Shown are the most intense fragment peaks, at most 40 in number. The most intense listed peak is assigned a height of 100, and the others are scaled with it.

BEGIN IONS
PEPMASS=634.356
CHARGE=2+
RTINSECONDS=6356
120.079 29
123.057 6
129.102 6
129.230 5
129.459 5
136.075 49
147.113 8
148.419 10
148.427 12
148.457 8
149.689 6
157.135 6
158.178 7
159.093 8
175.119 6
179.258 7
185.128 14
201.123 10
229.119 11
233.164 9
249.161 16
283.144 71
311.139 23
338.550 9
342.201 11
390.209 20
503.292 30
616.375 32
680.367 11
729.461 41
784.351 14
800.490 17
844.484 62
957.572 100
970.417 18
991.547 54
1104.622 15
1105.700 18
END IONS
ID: YFLDR[+0.9840]VNVIK [60%]; else YFLDRVN[+0.9840]VIK [25%]
The fragments leave the site open.
Precursor neutral mass: 1266.697 Da
Peak labels, assuming the first: y8 957.572, a2 283.144, y7 844.484, Y immonium 136.075, y6 729.461, F immonium 120.079, b2 311.139, internal LD 229.119, internal LD-CO 201.123, y1 147.113, y1-H2O 129.102

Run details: Sample details: organism: Lepyronia quadrangularis; material: spermatostyles (pooled from several males); extract: SDS-PAGE gel slice, in-gel tryptic digest; fraction: gel slice 1. For digestion, trypsin was used. Analysis was carried out on Orbitrap Fusion Lumos.